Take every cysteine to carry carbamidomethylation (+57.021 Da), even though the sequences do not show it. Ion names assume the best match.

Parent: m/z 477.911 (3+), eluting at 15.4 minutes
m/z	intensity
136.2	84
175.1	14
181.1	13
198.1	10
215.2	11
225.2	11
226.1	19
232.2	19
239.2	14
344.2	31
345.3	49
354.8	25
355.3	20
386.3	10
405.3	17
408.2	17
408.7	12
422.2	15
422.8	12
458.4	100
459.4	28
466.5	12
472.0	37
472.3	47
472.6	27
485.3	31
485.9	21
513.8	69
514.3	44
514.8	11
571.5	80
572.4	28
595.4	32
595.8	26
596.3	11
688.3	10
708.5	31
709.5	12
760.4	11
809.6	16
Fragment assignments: 136.2 = Imm-Y | 175.1 = y1 | 215.2 = a2 or y2-NH3 | 225.2 = b2-H2O | 226.1 = b2-NH3 | 232.2 = y2 | 345.3 = y3 | 354.8 = y6^2+ | 405.3 = y7^2+ | 422.2 = b7-H2O^2+ | 458.4 = y4 | 459.4 = y4 isotope | 472.3 = p-H2O^3+ | 485.3 = y8^2+ | 513.8 = y9^2+ | 571.5 = y5 | 572.4 = y5 isotope | 595.4 = y10^2+ | 708.5 = y6 | 709.5 = y6 isotope | 809.6 = y7
Proposed sequence: QNYGCTHIIIGR [very high, 99%]
Mods: only the fixed ones
Molecular formula: C61H98N20O18S
Theoretical neutral mass: 1430.7089 Da
Matched intensity: 68%
Bonds covered: 10 of 11
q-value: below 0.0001
Protein's organism: Nitrosopumilus maritimus
Stretches of unproven order: Q1-N2

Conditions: In terms of species, the sample is from Nitrosopumilus maritimus SCM1. The protease used was trypsin. Measured on Orbitrap Fusion. Fragment tolerance: 0.5 m/z.